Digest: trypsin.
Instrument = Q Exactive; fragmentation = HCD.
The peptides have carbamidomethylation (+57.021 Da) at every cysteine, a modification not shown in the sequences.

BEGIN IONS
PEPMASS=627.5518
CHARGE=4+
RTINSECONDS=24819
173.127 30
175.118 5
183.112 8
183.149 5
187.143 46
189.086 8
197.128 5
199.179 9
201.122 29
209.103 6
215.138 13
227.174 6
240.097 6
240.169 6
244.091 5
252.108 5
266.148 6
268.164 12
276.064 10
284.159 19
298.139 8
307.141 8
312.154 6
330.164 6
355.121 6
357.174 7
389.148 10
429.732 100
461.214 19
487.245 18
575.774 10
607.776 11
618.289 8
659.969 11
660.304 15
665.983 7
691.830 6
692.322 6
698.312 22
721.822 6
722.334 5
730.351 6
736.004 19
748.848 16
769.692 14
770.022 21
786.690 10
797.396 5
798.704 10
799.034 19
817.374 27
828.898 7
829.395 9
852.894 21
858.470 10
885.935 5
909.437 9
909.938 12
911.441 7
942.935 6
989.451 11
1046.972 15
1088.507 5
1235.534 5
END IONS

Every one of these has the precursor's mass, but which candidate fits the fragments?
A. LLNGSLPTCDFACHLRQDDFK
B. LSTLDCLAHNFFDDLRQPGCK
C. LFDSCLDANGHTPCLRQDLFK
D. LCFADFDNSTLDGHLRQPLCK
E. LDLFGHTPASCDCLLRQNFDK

Choice B (LSTLDCLAHNFFDDLRQPGCK). b and y ions that find a matching peak: 2 for A, 20 for B, 1 for C, 2 for D and 1 for E.

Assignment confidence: 0.99
Assignments: [(429.73, "y7++"), (187.14, "internal-TL-CO"), (173.13, "a2+"), (201.12, "b2+"), (817.37, "y13++"), (698.31, "y17+++"), (852.89, "y14++"), (770.02, "y19+++ isotope"), (461.21, "y4+"), (284.16, "b3-H2O+"), (736.00, "y18+++"), (799.03, "y20+++ isotope"), (487.25, "y8++"), (748.85, "y12++"), (660.30, "y16+++ isotope"), (1046.97, "y17++"), (769.69, "y19+++"), (215.14, "internal-TL"), (909.94, "y15++ isotope"), (659.97, "y16+++"), (989.45, "y16++"), (389.15, "internal-LDC"), (276.06, "internal-DC"), (798.70, "y20+++"), (858.47, "y7+"), (909.44, "y15++"), (189.09, "internal-ST"), (183.11, "b2-H2O+"), (618.29, "y10++"), (307.14, "y2+"), (330.16, "internal-TLD"), (691.83, "y11++"), (209.10, "internal-AH"), (312.15, "internal-TLD-H2O"), (252.11, "internal-HN"), (1088.51, "y9+"), (197.13, "internal-TL-H2O")]